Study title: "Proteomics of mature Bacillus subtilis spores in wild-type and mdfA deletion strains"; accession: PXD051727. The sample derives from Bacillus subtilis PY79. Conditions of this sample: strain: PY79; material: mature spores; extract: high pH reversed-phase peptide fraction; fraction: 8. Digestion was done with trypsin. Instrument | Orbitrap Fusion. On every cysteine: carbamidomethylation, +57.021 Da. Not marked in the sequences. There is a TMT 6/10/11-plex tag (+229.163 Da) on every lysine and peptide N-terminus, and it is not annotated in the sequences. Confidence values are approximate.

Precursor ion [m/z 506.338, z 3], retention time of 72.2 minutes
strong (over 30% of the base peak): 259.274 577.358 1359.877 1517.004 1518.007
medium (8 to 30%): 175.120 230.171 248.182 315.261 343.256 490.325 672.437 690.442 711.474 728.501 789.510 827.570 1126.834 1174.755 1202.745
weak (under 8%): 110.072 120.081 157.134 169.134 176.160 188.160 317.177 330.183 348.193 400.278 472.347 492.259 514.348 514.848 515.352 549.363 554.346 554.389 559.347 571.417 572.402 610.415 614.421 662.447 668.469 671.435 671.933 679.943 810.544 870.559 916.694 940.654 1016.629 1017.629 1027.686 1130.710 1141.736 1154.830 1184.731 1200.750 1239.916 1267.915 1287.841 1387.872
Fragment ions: 175.120 -> y1 +R | 728.501 -> y4 +PVK | 827.570 -> y5 +V | 940.654 -> y6 +I | 1027.686 -> y7 +S | 514.348 -> y7^2 | 1174.755 -> y8 +F | 343.256 -> b1 +L | 490.325 -> b2 +F | 577.358 -> b3 +S | 690.442 -> b4 +I | 789.510 -> b5 +V | 515.352 -> y2-NH3 | 614.421 -> y3-NH3 | 711.474 -> y4-NH3 | 810.544 -> y5-NH3 | 559.347 -> b3-H2O | 672.437 -> b4-H2O | 315.261 -> a1 | 549.363 -> a3 | 662.447 -> a4 | 1517.004 -> parent | 330.183 -> int(FSI-H2O) | 348.193 -> int(FSI) | 554.389 -> int(PVK) | 120.081 -> imm F | 230.171 -> tag ion
Ranking: {"LFSIVPVKR": "99%"}
Mods: only the fixed ones; Backbone bonds with an ion: 6 of 8; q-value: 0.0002; Source protein: Succinate dehydrogenase flavoprotein subunit (sdhA, P08065); Protein positions: 31-39; Observed mass: 1515.992 Da; Order not shown by the fragments: P6-K8